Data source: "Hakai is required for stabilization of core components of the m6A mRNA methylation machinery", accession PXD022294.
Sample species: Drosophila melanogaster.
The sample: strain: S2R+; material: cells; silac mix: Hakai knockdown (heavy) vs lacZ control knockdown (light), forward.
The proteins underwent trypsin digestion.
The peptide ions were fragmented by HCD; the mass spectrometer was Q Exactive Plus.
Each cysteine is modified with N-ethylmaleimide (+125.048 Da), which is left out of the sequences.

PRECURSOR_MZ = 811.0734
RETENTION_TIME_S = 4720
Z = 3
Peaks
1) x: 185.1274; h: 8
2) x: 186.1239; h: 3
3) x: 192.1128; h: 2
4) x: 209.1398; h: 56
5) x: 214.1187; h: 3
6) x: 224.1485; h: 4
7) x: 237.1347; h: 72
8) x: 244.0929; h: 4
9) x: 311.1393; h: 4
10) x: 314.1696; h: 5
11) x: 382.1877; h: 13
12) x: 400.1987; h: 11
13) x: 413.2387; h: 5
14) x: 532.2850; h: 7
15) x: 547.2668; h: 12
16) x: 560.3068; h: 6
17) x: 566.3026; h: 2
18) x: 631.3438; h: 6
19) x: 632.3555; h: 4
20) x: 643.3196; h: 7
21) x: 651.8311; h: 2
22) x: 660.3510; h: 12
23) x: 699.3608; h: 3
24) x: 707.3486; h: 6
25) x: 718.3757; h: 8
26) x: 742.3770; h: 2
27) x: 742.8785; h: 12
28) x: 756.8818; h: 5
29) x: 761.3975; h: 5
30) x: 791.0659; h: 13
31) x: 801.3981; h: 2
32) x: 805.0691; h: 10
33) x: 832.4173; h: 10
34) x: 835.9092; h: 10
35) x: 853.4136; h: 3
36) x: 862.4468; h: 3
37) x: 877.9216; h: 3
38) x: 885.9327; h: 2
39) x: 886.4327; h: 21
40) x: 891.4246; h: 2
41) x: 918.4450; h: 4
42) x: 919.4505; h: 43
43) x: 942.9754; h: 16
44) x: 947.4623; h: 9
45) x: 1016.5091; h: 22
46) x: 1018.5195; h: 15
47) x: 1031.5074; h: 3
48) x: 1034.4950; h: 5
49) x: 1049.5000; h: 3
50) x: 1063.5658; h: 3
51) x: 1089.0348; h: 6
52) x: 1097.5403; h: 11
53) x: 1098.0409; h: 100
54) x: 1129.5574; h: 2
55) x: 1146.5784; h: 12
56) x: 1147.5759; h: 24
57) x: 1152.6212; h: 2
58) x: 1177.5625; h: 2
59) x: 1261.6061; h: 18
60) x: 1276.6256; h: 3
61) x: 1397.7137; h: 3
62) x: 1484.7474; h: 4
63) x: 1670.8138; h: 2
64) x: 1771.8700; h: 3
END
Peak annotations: 185.1274 y1+; 209.1398 a2+; 224.1485 internal-SK[Label:13C(6)15N(2)]; 237.1347 b2+; 244.0929 internal-DQ; 311.1393 internal-YF; 314.1696 y2+; 382.1877 b3-H2O+; 400.1987 b3+; 413.2387 y3+; 547.2668 b4+; 560.3068 y4+; 631.3438 y5+; 632.3555 a5+; 643.3196 b11++; 660.3510 b5+; 699.3608 y12++; 707.3486 b12++; 718.3757 y6+; 742.8785 y13++; 756.8818 b13++; 761.3975 b6+; 805.0691 parent-H2O+++; 832.4173 y7+; 835.9092 y15++; 877.9216 y16-NH3++; 886.4327 y16++; 919.4505 y8+; 942.9754 y17++; 947.4623 b8+; 1016.5091 y18++; 1018.5195 y9+; 1034.4950 b9+; 1089.0348 y19-H2O++; 1098.0409 y19++; 1129.5574 y10-NH3+; 1146.5784 y10+; 1147.5759 y20++; 1261.6061 y11+; 1397.7137 y12+; 1484.7474 y13+; 1670.8138 y15+; 1771.8700 y16+
Proposed peptide: HVYFITGESK[Label:13C(6)15N(2)]DQVSNSAFVER[Label:13C(6)15N(4)] (prob. 99%)
Mods: a heavy SILAC label on K10 and a heavy SILAC label on R21
Elemental formula: C95[13C]12H161N23[15N]6O35
Monoisotopic mass: 2430.1935 Da
Mass error: +2.0 ppm
Matched intensity: 89%
Bonds covered: 19 of 20
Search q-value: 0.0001
Protein match: Heat shock protein 83 (Hsp83, P02828)
Measured neutral mass: 2430.198 Da